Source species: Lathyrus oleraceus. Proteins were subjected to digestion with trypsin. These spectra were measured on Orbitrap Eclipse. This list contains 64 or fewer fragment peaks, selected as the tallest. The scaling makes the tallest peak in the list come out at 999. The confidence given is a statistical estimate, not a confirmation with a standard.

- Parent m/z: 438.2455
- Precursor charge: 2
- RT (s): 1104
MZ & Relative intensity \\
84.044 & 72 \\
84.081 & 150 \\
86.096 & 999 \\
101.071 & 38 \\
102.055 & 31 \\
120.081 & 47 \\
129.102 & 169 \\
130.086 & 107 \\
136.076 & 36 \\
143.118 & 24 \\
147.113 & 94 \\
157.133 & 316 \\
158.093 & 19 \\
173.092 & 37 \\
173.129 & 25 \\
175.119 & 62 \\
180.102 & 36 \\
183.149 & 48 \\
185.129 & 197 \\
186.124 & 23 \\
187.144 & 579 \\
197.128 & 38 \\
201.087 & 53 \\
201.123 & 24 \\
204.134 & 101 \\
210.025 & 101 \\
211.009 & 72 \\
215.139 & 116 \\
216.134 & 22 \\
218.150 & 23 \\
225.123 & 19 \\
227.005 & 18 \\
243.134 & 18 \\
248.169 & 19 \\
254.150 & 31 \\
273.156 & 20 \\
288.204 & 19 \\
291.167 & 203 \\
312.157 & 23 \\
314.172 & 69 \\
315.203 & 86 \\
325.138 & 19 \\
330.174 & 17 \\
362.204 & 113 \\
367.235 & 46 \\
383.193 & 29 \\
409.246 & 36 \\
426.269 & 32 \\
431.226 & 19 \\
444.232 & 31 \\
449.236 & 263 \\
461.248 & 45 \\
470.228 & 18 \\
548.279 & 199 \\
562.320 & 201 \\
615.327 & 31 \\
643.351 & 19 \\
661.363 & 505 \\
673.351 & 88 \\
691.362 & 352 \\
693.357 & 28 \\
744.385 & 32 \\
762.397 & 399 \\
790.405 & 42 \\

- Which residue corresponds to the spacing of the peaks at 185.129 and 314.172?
  Gap of 129.043 observed, consistent with residue mass 129.043 for glutamate (E).

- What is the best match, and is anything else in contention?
  IAELSASGK
Probability correct: 99%
Runners-up: none close

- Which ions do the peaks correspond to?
  86.096 -> L/I immonium, 762.397 -> y_8, 691.362 -> y_7, 157.133 -> a_2, 449.236 -> y_5, 291.167 -> y_3, 562.320 -> y_6, 185.129 -> b_2, 129.102 -> y_1-H2O, 84.081 -> K-NH3 immonium, 215.139 -> internal EL-CO, 362.204 -> y_4, 130.086 -> y_1-NH3, 204.134 -> y_2, 147.113 -> y_1, 673.351 -> y_7-H2O, 84.044 -> E-H2O immonium, 314.172 -> b_3, 201.087 -> internal AE, 173.092 -> y_4-NH3++, 409.246 -> b_4-H2O, 744.385 -> y_8-H2O, 102.055 -> E immonium, 173.129 -> internal LS-CO, 201.123 -> internal LS, 186.124 -> y_2-H2O, 273.156 -> y_3-H2O, 431.226 -> y_5-H2O, 225.123 -> y_5++, 243.134 -> internal EL

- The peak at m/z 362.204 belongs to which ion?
  mz=362.204; ion=y_4; description=the last 4 residues (ASGK), charge 1+

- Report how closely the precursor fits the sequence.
  The deviation from the calculated m/z of 438.2453 is +0.5 ppm.

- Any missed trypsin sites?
  None present.

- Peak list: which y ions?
  y1, y2, y3, y4, y5, y6, y7 and y8.